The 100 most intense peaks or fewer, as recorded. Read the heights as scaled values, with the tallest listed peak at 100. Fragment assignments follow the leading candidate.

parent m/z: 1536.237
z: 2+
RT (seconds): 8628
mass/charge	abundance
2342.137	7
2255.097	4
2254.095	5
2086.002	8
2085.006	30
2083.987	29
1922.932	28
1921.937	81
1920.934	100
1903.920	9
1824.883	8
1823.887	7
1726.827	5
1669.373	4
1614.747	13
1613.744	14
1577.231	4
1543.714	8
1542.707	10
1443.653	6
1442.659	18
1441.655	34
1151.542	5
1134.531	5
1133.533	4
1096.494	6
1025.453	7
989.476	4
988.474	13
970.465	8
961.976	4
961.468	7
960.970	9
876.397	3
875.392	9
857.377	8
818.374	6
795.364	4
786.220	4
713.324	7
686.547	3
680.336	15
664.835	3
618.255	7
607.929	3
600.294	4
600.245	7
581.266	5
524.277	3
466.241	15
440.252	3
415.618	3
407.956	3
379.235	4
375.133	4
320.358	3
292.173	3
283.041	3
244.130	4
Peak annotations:
466.241,y3 +YQR
581.266,y4 +D
680.336,y5 +V
795.364,y6 +D
1025.453,y8 +TE
1096.494,y9 +A
1441.655,y12 +PFT
1542.707,y13 +T
1613.744,y14 +A
1726.827,y15 +I
1823.887,y16 +P
1920.934,y17 +P
960.970,y17^2
2083.987,y18 +Y
2254.095,y20 +GI
244.130,b3 +TAA
618.255,b7
818.374,b9 +LS
875.392,b10 +G
988.474,b11 +I
1151.542,b12 +Y
1903.920,y17-NH3
600.245,b7-H2O
713.324,b8-H2O
857.377,b10-H2O
970.465,b11-H2O
1133.533,b12-H2O
375.133,internal AGMD
379.235,internal PPIA
876.397,b10 iso1
961.468,y17^2 iso1
961.976,y17^2 iso2
989.476,b11 iso1
1134.531,b12-H2O iso1
1442.659,y12 iso1
1443.653,y12 iso2
1543.714,y13 iso1
1614.747,y14 iso1
1824.883,y16 iso1
1921.937,y17 iso1
1922.932,y17 iso2
2085.006,y18 iso1
2086.002,y18 iso2
2255.097,y20 iso1
Suggested sequence: TAAAGMDLSGIYPPIATPFTATEDVDYQR
Assignment confidence: 99%
Calculated monoisotopic mass: 3070.4594 Da | From protein: 4-hydroxy-2-oxoglutarate aldolase, mitochondrial (HOGA1, A0A671WT36) | Location: 29-57 | Protein's organism: Sparus aurata | Neutral mass: 3070.459 Da | Order not shown by the fragments: T1-A3, A4-D7, L8-S9, P18-T20, T22-E23, Y27-R29

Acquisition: This sample is of Sparus aurata origin. Digested with trypsin. Instrument of acquisition: Q Exactive.